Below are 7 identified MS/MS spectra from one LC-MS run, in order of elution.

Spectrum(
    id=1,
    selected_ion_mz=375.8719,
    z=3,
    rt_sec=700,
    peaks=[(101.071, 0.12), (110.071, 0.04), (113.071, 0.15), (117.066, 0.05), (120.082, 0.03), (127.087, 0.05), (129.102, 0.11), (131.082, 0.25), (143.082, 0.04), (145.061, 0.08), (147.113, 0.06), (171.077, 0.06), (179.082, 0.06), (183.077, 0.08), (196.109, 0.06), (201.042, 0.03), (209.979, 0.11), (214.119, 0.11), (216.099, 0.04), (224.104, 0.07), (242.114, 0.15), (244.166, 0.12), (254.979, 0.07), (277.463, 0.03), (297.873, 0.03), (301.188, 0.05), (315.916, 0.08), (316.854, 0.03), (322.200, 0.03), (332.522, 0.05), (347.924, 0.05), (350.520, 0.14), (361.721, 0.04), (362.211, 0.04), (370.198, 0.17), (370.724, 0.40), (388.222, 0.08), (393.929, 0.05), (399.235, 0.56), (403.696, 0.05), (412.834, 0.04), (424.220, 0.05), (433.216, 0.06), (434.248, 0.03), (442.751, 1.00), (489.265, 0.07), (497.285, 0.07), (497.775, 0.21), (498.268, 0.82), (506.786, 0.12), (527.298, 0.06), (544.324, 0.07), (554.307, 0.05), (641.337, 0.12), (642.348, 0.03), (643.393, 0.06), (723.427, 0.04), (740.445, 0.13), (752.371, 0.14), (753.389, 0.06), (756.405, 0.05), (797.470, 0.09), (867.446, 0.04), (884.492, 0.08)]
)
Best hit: (+42.01)-AQSGPVRSGPK (confident, 99%)
Elemental formula: C47H80N16O16; Intensity explained: 69%; Taxon: Homo sapiens; Neutral mass: 1124.594 Da
Fragment matches: Imm-Q at 101.071, int SG-CO at 117.066, y1-H2O at 129.102, int SG at 145.061, y1 at 147.113, a2 at 214.119, int QS at 216.099, b2-H2O at 224.104, b2 at 242.114, y2 at 244.166, y3 at 301.188, y6++ at 322.200, y7-H2O++ at 361.721, y7-NH3++ at 362.211, precursor-NH3+++ at 370.198, y7++ at 370.724, y4 at 388.222, y8++ at 399.235, b9-NH3++ at 433.216, y9++ at 442.751, int PVRSG at 497.285, y10-H2O++ at 497.775, y10-NH3++ at 498.268, y10++ at 506.786, y5-NH3 at 527.298, y5 at 544.324, y6 at 643.393, y7-NH3 at 723.427, y7 at 740.445, y8 at 797.470, y9 at 884.492

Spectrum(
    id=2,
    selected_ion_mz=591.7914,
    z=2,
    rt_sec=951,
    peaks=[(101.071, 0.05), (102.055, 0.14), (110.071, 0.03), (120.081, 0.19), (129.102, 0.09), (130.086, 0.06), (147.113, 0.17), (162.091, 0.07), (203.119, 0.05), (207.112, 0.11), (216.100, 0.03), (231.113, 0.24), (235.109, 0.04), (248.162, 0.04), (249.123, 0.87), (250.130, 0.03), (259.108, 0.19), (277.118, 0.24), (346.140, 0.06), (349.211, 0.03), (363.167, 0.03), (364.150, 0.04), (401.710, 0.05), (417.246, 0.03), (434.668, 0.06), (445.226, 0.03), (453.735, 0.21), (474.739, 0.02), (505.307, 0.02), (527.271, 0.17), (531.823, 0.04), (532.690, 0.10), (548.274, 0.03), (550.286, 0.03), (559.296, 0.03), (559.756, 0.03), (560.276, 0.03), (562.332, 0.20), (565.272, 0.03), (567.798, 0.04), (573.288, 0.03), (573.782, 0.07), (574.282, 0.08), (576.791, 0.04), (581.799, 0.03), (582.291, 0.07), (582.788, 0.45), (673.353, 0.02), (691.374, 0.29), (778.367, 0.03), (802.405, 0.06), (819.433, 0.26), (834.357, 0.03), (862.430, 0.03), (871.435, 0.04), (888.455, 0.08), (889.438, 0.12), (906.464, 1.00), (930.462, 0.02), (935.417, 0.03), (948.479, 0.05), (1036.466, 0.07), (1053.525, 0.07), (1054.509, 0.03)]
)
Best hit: (+42.01)-SFSQEGRTTK (confident, 99%)
Elemental formula: C49H79N15O19; Intensity explained: 79%; Taxon: Homo sapiens; Neutral mass: 1181.568 Da
Fragment matches: Imm-Q at 101.071, a1 at 102.055, Imm-F at 120.081, y1-H2O at 129.102, y1-NH3 at 130.086, y1 at 147.113, int FS-CO at 207.112, int SQ at 216.100, int FS at 235.109, y2 at 248.162, a2 at 249.123, b2-H2O at 259.108, b2 at 277.118, b3-H2O at 346.140, y3 at 349.211, int FSQ at 363.167, b3 at 364.150, y7-NH3++ at 401.710, y8-NH3++ at 445.226, y8++ at 453.735, y4 at 505.307, y9++ at 527.271, y5 at 562.332, precursor-H2O++ at 582.788, y6 at 691.374, y7-NH3 at 802.405, y7 at 819.433, y8-H2O at 888.455, y8-NH3 at 889.438, y8 at 906.464, b8 at 935.417, b9 at 1036.466, y9 at 1053.525

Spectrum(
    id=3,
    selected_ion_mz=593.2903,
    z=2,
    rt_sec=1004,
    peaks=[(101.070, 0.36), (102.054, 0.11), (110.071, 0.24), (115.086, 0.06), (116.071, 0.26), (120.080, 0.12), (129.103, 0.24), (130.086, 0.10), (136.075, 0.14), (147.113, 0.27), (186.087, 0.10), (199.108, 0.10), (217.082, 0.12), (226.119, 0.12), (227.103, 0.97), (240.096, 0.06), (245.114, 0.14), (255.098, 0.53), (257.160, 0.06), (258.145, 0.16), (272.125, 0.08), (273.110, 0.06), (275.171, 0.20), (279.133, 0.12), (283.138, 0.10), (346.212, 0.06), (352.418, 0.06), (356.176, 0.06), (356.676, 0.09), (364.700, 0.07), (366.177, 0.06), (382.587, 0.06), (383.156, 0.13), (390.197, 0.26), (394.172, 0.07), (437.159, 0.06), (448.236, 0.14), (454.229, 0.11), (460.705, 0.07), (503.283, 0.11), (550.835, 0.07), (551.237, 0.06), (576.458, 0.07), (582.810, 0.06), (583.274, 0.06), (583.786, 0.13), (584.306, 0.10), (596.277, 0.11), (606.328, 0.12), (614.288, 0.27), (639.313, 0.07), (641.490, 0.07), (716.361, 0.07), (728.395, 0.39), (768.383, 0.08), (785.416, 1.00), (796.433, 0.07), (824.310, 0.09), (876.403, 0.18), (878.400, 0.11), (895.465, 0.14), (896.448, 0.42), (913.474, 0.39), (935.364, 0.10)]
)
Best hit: (+42.01)-TEQGPQIDQK (confident, 99%)
Elemental formula: C49H80N14O20; Intensity explained: 58%; Taxon: Homo sapiens; Neutral mass: 1184.566 Da
Fragment matches: Imm-Q at 101.070, Imm-E at 102.054, a1 at 116.071, y1-H2O at 129.103, y1-NH3 at 130.086, y1 at 147.113, int QG at 186.087, int PQ at 226.119, a2 at 245.114, b2-H2O at 255.098, y2-H2O at 257.160, y2-NH3 at 258.145, b2 at 273.110, y2 at 275.171, int QGP at 283.138, y6++ at 364.700, b3-H2O at 383.156, y3 at 390.197, y8-H2O++ at 448.236, int PQID at 454.229, y4 at 503.283, y6 at 728.395, y7-NH3 at 768.383, y7 at 785.416, y8-H2O at 895.465, y8-NH3 at 896.448, y8 at 913.474

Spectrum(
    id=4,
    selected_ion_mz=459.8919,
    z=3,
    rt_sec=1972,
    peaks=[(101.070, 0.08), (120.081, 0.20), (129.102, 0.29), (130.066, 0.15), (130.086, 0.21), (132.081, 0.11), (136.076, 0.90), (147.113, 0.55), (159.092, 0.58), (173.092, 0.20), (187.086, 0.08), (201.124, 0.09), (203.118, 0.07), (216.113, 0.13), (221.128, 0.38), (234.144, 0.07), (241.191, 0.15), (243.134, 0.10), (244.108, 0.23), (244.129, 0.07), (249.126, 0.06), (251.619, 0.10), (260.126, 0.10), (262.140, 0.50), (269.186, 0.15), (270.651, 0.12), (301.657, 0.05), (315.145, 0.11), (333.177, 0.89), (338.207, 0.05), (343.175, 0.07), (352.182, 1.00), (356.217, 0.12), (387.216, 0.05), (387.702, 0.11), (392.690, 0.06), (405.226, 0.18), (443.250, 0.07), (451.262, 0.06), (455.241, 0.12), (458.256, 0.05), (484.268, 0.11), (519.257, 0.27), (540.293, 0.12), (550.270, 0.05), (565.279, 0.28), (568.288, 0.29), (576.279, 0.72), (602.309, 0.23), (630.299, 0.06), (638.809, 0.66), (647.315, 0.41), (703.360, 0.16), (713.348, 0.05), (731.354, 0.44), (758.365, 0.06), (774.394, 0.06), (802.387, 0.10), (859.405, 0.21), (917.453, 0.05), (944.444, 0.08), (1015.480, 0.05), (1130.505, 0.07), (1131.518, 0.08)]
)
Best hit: TFRYYAGWADK (confident, 99%)
Elemental formula: C66H88N16O17; Intensity explained: 70%; Taxon: Homo sapiens; Neutral mass: 1376.654 Da
Fragment matches: Imm-F at 120.081, y1-H2O at 129.102, y1-NH3 at 130.086, Imm-Y at 136.076, y1 at 147.113, Imm-W at 159.092, b3++ at 203.118, int GW-CO at 216.113, a2 at 221.128, int GW at 244.108, y2-H2O at 244.129, b2 at 249.126, y4-NH3++ at 251.619, y2 at 262.140, int AGW at 315.145, y3 at 333.177, b3-H2O at 387.216, b6-H2O++ at 392.690, b3 at 405.226, y4 at 519.257, a4 at 540.293, y9++ at 565.279, b4 at 568.288, y5 at 576.279, y10++ at 638.809, y6 at 647.315, a5 at 703.360, b5-H2O at 713.348, b5 at 731.354, a6 at 774.394, b6 at 802.387, b7 at 859.405

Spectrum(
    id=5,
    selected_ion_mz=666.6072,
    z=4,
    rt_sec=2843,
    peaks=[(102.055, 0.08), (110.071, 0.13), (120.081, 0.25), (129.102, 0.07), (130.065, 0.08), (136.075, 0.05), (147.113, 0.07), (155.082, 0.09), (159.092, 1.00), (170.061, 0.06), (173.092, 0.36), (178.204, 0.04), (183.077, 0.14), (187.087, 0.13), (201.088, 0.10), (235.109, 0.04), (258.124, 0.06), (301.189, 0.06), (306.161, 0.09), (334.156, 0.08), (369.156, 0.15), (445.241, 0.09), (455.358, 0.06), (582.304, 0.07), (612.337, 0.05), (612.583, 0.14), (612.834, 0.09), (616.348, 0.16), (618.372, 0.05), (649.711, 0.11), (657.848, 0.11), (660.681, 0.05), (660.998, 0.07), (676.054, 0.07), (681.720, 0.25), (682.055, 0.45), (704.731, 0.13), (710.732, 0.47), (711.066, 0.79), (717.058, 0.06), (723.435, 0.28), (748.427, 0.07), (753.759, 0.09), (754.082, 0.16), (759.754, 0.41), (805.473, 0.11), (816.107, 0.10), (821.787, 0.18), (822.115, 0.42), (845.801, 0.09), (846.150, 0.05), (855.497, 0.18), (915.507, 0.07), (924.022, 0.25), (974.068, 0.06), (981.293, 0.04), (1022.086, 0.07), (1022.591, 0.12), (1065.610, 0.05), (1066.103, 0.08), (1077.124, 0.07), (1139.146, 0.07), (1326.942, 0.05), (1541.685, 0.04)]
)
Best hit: EAWFSPVHTYPLLATRLVHSGPGK (confident, 99%)
Elemental formula: C125H187N33O32; Intensity explained: 77%; Taxon: Homo sapiens; Neutral mass: 2662.400 Da
Fragment matches: a1 at 102.055, Imm-H at 110.071, Imm-F at 120.081, y1-H2O at 129.102, Imm-Y at 136.075, y1 at 147.113, int GP at 155.082, Imm-W at 159.092, a2 at 173.092, b2-H2O at 183.077, b2 at 201.088, int FS at 235.109, int AW at 258.124, y3 at 301.189, int WF-CO at 306.161, int WF at 334.156, b3-H2O at 369.156, y5 at 445.241, y6 at 582.304, y17+++ at 616.348, y12++ at 618.372, y19+++ at 681.720, y19+++ 13C at 682.055, y20+++ at 710.732, y20+++ 13C at 711.066, y14++ at 723.435, y21+++ at 759.754, y22+++ at 821.787, y22+++ 13C at 822.115, y16++ at 855.497, y17-NH3++ at 915.507, y17++ at 924.022, y19++ at 1022.086, y19++ 13C at 1022.591, y20++ at 1065.610, y20++ 13C at 1066.103, y21++ at 1139.146

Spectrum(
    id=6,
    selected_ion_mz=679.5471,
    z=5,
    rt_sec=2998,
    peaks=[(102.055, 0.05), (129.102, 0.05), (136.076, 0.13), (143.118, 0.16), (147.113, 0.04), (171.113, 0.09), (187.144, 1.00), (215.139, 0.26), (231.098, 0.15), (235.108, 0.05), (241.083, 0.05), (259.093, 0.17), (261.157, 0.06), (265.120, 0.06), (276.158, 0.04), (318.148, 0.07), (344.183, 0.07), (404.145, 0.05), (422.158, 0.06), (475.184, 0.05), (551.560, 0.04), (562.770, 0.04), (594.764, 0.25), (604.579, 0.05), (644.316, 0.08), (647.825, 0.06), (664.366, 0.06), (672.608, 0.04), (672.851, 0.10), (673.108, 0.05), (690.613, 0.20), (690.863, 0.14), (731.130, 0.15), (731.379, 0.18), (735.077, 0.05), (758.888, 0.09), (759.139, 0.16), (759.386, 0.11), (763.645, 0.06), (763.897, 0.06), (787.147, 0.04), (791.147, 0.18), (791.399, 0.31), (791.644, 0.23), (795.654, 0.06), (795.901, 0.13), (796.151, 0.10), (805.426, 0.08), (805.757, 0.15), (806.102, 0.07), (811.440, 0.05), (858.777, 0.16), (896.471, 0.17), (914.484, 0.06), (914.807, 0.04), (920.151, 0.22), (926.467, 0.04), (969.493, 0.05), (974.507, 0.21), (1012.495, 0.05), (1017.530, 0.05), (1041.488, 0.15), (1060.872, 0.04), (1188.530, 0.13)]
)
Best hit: TIEEYAIC(+57.02)PDLRIDLSRLGRQEFDLENK (fairly confident, 90%)
Elemental formula: C147H237N41O49S; Intensity explained: 38%; Taxon: Homo sapiens; Neutral mass: 3392.699 Da
Fragment matches: Imm-E at 102.055, y1-H2O at 129.102, Imm-Y at 136.076, y1 at 147.113, a2 at 187.144, b2 at 215.139, y2 at 261.157, b3 at 344.183, int EEY-H2O at 404.145, int EEY at 422.158, y20+++ at 805.426, y20+++ 13C at 805.757, y21+++ at 858.777, y22+++ at 896.471, y23+++ at 920.151, y24+++ at 974.507, y25+++ at 1017.530

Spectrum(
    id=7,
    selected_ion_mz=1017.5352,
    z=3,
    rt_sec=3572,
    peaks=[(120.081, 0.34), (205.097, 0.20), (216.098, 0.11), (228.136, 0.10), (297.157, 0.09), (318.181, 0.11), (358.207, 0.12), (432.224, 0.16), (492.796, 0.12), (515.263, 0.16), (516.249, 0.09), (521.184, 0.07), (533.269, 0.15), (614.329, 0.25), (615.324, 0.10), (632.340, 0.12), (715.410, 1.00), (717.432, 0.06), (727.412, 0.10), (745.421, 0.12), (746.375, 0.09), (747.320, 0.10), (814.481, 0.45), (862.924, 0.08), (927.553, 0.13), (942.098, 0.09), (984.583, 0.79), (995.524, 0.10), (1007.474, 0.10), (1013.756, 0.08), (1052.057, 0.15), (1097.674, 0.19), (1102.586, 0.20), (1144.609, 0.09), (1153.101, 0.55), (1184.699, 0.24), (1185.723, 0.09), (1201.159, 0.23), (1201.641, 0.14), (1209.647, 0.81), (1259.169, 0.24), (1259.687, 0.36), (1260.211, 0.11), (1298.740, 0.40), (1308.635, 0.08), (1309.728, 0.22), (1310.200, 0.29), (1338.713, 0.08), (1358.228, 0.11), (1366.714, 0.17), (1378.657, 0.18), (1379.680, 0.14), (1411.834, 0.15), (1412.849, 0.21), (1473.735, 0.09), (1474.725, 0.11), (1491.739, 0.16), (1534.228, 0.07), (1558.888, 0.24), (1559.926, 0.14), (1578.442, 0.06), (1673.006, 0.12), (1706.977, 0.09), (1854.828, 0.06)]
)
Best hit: FGLNTVLTTDNSDLFINSIGIVPSVREK isolated at M+1 (fairly confident, 90%)
Elemental formula: C136H221N35O44; Intensity explained: 77%; Taxon: Homo sapiens; Neutral mass: 3049.584 Da (M+1 peak)
Fragment matches: Imm-F at 120.081, b2 at 205.097, int NT at 216.098, int LN at 228.136, b3 at 318.181, y6++ at 358.207, b4 at 432.224, y9++ at 492.796, b5-H2O at 515.263, b5-NH3 at 516.249, b5 at 533.269, b6-H2O at 614.329, b6-NH3 at 615.324, b6 at 632.340, y6 at 715.410, a7 at 717.432, b7-H2O at 727.412, b7 at 745.421, y7 at 814.481, y8 at 927.553, y9 at 984.583, y19++ at 1052.057, y10 at 1097.674, y20++ at 1102.586, y21-NH3++ at 1144.609, y21++ at 1153.101, y11 at 1184.699, y22++ at 1209.647, y23++ at 1259.169, y12 at 1298.740, y24++ at 1309.728, y25-NH3++ at 1358.228, y25++ at 1366.714, b13 at 1378.657, y13 at 1411.834, y13 13C at 1412.849, b14-H2O at 1473.735, b14-NH3 at 1474.725, b14 at 1491.739, y14 at 1558.888

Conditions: The sample derives from Homo sapiens. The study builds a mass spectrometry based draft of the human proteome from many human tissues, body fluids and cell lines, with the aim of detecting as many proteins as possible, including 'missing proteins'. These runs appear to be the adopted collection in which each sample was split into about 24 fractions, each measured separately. Enzymatic digestion was performed using trypsin. Fragmentation was done with HCD.